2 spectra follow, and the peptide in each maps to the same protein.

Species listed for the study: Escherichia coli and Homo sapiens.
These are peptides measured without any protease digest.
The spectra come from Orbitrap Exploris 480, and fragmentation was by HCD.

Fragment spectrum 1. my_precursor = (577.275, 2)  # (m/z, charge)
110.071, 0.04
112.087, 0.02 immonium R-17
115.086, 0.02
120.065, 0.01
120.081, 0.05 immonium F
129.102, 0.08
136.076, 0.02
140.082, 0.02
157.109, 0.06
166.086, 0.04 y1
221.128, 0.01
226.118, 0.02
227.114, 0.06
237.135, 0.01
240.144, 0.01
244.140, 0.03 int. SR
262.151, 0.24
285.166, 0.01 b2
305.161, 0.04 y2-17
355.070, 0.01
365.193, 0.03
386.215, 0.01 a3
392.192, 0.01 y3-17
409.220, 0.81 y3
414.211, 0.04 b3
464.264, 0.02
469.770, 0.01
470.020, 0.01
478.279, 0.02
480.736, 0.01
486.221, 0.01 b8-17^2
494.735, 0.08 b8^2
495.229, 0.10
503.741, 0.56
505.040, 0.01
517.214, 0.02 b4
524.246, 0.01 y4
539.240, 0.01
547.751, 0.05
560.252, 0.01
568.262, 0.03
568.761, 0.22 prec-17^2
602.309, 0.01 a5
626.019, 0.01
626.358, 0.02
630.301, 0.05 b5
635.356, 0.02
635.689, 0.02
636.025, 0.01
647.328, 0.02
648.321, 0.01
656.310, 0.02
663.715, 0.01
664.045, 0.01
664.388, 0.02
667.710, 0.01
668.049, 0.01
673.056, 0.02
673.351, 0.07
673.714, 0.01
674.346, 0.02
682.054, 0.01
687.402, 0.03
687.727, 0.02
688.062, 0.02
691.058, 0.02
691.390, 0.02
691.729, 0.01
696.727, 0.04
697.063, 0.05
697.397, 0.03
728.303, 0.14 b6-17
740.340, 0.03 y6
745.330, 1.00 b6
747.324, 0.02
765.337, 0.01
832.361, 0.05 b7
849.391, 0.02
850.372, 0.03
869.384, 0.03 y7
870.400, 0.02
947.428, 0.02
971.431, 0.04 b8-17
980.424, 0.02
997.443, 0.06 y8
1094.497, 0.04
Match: RQECLDSRF (99%)

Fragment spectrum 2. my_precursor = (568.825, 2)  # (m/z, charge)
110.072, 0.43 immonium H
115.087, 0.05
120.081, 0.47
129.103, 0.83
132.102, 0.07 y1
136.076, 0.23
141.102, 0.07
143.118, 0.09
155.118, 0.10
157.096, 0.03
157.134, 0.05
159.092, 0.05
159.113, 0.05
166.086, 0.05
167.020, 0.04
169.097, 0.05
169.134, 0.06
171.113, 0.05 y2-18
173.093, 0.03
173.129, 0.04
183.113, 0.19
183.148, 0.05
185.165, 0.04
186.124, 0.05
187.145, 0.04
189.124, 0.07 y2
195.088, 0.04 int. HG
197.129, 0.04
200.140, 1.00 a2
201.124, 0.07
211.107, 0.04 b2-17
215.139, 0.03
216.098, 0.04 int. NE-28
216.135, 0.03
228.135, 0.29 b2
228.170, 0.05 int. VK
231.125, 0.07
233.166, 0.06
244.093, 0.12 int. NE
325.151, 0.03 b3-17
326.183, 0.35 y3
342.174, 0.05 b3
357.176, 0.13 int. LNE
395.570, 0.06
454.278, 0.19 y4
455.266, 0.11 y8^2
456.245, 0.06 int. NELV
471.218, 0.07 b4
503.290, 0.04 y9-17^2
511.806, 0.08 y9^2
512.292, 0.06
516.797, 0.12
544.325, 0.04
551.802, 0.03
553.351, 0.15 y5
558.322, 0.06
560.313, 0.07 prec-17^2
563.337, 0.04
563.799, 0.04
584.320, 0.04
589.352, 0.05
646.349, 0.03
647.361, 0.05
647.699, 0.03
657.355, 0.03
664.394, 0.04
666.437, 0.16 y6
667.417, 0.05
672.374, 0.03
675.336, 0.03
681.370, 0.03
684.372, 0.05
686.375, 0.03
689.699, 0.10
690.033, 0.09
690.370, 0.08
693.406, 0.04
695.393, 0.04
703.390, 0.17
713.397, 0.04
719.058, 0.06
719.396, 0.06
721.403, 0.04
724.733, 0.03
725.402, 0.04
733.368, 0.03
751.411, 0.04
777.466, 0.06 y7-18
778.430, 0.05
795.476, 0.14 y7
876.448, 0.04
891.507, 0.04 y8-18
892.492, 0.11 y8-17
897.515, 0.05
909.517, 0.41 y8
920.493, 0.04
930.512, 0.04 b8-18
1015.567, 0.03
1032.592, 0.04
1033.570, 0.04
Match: NLNELVKHGL (99%)

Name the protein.
Proteasome subunit alpha type-1 (PSMA1, P25786, Homo sapiens).

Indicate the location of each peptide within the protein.
RQECLDSRF (89-97), NLNELVKHGL (183-192).

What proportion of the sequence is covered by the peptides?
19 of 263 residues (7%).